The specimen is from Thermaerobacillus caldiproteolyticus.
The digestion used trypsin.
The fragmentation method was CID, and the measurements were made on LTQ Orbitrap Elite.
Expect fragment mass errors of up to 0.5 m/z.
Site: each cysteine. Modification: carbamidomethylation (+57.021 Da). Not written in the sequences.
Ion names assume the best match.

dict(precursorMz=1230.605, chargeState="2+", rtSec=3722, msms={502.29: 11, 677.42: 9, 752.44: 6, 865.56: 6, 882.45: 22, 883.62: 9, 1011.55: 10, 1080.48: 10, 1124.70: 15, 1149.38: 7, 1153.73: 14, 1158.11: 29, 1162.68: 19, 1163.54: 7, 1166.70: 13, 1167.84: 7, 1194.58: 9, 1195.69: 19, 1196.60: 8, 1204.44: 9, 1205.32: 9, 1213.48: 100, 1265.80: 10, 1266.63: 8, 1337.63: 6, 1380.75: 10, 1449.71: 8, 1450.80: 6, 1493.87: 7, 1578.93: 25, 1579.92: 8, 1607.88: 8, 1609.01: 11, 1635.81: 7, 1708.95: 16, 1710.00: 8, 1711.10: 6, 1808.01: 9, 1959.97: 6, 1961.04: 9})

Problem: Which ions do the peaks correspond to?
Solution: 1578.93 = b14 | 882.45 = y8 | 1195.69 = y11 | 1708.95 = y16 | 1124.70 = y10 | 1166.70 = a10 | 502.29 = y4 | 1265.80 = b11 | 1011.55 = y9 | 1380.75 = y13 | 1080.48 = b9 | 1808.01 = y17 | 1194.58 = b10 | 883.62 = y8 isotope | 1196.60 = y11 isotope | 1579.92 = b14 isotope | 1710.00 = y16 isotope | 1449.71 = b13 | 1635.81 = b15 | 1493.87 = y14 | 1450.80 = b13 isotope | 752.44 = b6 | 865.56 = y8-NH3

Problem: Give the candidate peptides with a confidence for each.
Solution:
1) HHNTYVTNLNAALEGHADLQNK (prob. 99%)